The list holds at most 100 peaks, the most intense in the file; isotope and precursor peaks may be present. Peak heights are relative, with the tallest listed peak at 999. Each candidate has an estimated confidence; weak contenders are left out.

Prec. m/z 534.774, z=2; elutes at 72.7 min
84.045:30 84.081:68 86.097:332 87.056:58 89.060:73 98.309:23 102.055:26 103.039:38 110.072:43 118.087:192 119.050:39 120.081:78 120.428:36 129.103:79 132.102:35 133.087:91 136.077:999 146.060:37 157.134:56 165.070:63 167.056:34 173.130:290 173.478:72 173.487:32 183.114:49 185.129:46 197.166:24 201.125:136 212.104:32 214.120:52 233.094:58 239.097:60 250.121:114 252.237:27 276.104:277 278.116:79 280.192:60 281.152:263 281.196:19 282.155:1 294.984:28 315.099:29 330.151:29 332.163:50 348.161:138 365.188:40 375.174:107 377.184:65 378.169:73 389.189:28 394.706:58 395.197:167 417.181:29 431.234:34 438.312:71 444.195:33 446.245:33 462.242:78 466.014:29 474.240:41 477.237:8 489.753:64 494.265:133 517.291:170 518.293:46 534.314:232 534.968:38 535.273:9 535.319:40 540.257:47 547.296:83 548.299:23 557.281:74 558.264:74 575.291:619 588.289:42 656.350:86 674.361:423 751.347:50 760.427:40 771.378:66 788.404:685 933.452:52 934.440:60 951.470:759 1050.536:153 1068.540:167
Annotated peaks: y1 +V at 118.087 | y2 +Y at 281.152 | y3 +N at 395.197 | y4 +V at 494.265 | b2 +SI at 201.125 | b3 +M[Oxidation] at 348.161 | b5 +QV at 575.291 | b6 +V at 674.361 | b7 +N at 788.404 | b8 +Y at 951.470 | y3-H2O at 377.184 | y3-NH3 at 378.169 | y4-NH3 at 477.237 | b2-H2O at 183.114 | b3-H2O at 330.151 | b5-H2O at 557.281 | b5-NH3 at 558.264 | b6-H2O at 656.350 | b7-NH3 at 771.378 | b8-H2O at 933.452 | b8-NH3 at 934.440 | a2 at 173.130 | a5 at 547.296 | int VN at 214.120 | int NY-CO at 250.121 | int M[Oxidation]Q at 276.104 | int NY at 278.116 | int M[Oxidation]QV at 375.174 | int IM[Oxidation]Q at 389.189 | int M[Oxidation]QVV at 474.240 | imm(Q-NH3) at 84.045 | imm(L/I) at 86.097 | imm(N) at 87.056 | imm(Y) at 136.077 | y2 isotope at 282.155 | a5 isotope at 548.299
Possible sequences:
1) SIM[Oxidation]QVVNYV (near certain, 99%)
Elemental formula: C47H77N11O15S
Bonds covered: 6 of 8
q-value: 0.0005
Source protein: Zinc finger and BTB domain-containing protein 11 (ZBTB11, O95625)
Protein positions: 1015-1023
Observed mass: 1067.533 Da
Order taken from the database: S1-I2, Q4-V5

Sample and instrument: This one is from Homo sapiens. Recorded for this sample: run type: fraction series; strain: SK-N-MC expressing HLA-A*02:01; material: cells; health: Ewing sarcoma; treatment: untreated; extract: HLA class I peptides (bb7.2 immunoprecipitation); fraction: 8. Protease: none. Measured on Orbitrap Fusion.